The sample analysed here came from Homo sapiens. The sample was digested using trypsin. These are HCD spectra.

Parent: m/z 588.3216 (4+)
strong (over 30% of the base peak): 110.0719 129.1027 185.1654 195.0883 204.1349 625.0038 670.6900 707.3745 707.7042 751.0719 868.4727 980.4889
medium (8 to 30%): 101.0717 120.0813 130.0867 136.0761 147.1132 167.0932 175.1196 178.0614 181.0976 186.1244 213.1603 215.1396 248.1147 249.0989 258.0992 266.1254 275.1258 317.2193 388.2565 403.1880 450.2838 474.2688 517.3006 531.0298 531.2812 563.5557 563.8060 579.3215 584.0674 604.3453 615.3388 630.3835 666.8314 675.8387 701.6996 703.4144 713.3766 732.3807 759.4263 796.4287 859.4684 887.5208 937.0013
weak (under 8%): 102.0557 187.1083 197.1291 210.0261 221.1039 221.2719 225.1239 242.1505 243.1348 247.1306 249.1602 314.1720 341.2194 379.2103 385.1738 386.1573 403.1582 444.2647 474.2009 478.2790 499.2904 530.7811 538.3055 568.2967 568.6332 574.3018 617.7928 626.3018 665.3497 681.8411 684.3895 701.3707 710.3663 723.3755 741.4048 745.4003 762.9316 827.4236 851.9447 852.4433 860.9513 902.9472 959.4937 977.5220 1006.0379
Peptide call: VIQHHPDRHETLKELEALGK [high]
Backbone bonds with an ion: 15 of 19
Order taken from the database: P6-D7, R8-T11
Peak identities: 101.07 = Q immonium, 102.06 = E immonium, 110.07 = H immonium, 129.10 = y1-H2O+, 130.09 = y1-NH3+, 147.11 = y1+, 185.17 = a2+, 186.12 = y2-H2O+, 187.11 = y2-NH3+, 197.13 = TL-H2O internal, 204.13 = y2+, 213.16 = b2+, 215.14 = TL internal, 225.12 = EL-H2O internal, 242.15 = IQ internal, 243.13 = EL internal, 247.13 = HH-CO internal, 266.13 = QH internal, 275.13 = HH internal, 314.17 = LEA internal, 317.22 = y3+, 341.22 = b3+, 379.21 = IQH internal, 388.26 = y4+, 403.19 = QHH internal, 444.26 = y8++, 450.28 = a4+, 478.28 = b4+, 499.29 = y5-H2O+, 517.30 = y5+, 563.56 = y19++++, 563.81 = y19++++ isotope, 574.30 = b14+++, 579.32 = y15+++, 584.07 = prec-NH3++++, 615.34 = b5+, 625.00 = y16+++, 630.38 = y6+, 666.83 = b11-H2O++, 670.69 = y17+++, 675.84 = b11++, 713.38 = y18+++, 723.38 = b12-H2O++, 732.38 = b12++, 751.07 = y19+++, 759.43 = y7+, 796.43 = b13++, 827.42 = b7+, 851.94 = b14-H2O++, 852.44 = b14-NH3++, 859.47 = y15-H2O++, 860.95 = b14++, 868.47 = y15++, 887.52 = y8+, 937.00 = y16++